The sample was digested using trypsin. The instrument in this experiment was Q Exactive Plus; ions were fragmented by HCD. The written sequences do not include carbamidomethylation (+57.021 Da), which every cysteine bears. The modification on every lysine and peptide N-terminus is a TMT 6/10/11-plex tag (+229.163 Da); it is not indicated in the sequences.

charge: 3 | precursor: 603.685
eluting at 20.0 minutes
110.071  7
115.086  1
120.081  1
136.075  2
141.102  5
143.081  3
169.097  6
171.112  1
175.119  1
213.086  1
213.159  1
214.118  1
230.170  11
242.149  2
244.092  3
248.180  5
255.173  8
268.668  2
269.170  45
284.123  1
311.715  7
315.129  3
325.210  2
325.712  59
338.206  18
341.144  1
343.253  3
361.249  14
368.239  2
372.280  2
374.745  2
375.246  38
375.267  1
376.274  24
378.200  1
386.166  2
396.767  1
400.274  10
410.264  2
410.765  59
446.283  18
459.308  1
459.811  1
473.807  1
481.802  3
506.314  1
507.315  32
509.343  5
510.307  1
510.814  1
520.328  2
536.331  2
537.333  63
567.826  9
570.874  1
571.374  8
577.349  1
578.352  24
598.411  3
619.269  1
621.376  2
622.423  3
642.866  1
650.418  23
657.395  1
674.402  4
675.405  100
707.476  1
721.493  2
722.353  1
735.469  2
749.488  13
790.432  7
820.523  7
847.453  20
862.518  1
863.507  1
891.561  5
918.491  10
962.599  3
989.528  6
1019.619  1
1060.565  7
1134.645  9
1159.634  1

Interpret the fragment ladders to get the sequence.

The precursor sits at m/z 603.685 with charge 3+, so the neutral mass is 1808.033 Da.

y series, reading in from the C-terminus, initial value water plus a proton (19.018):
y1 376.274: +357.256 = K(+229.16)
y2 507.315: +131.041 = M
y3 578.352: +71.037 = A
y4 675.405: +97.053 = P
y5 790.432: +115.027 = D
y6 847.453: +57.021 = G
y7 918.491: +71.038 = A
y8 989.528: +71.037 = A
y9 1060.565: +71.037 = A
y10 1159.634: +99.069 = V
Gap between the last y ion and the whole peptide (MH+): 649.41 = an open gap

b ladder as read from the N-terminus, with a proton (1.007) as the base:
b2 400.274: +399.267 = a gap (could be A + V, or G + L/I, after taking off the terminal +229.16, in either order)
b3 537.333: +137.059 = H
b4 650.418: +113.085 = L/I
b5 749.488: +99.070 = V
b6 820.523: +71.035 = A
b7 891.561: +71.038 = A
b8 962.599: +71.038 = A
b9 1019.619: +57.020 = G
b10 1134.645: +115.026 = D

Putting the steps together: (399.267 Da)HLVAAAGDPAMK. This is not a full sequence. Read L as L or I.

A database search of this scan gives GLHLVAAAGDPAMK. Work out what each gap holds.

- (+229.16)-GL: calculated 399.268, observed 399.267
Peptide mass: 1808.038 Da (calculated).

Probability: 99%
Assigned peaks: imm H at 110.071; internal AA-CO at 115.086; internal PA-CO at 141.102; internal AA at 143.081; internal PA at 169.097; internal VA at 171.112; internal DP at 213.086; internal LV at 213.159; internal AAA at 214.118; intact tag at 230.170; internal VAA at 242.149; internal AGD at 244.092; b3++ at 269.170; internal DPA at 284.123; internal AAGD at 315.129; b4++ at 325.712; y4++ at 338.206; internal AGDP at 341.144; a2 at 372.280; b5++ at 375.246; y1 at 376.274; b2 at 400.274; b6++ at 410.765; b7++ at 446.283; b8++ at 481.802; y2 at 507.315; a3 at 509.343; b3 at 537.333; b10++ at 567.826; y3 at 578.352; a4 at 622.423; b12-H2O++ at 642.866; b4 at 650.418; y4-H2O at 657.395; y4 at 675.405; a5 at 721.493; b5 at 749.488; y5 at 790.432; b6 at 820.523; y6 at 847.453; b7 at 891.561; y7 at 918.491; b8 at 962.599; y8 at 989.528; b9 at 1019.619; y9 at 1060.565; b10 at 1134.645; y10 at 1159.634
Likely co-fragmented peptide: IVVGHPLLQTGSK (3+, m/z 603.04): y3 at 520.328; b4 at 598.411; y4 at 621.376; b5 at 735.469; y6 at 862.518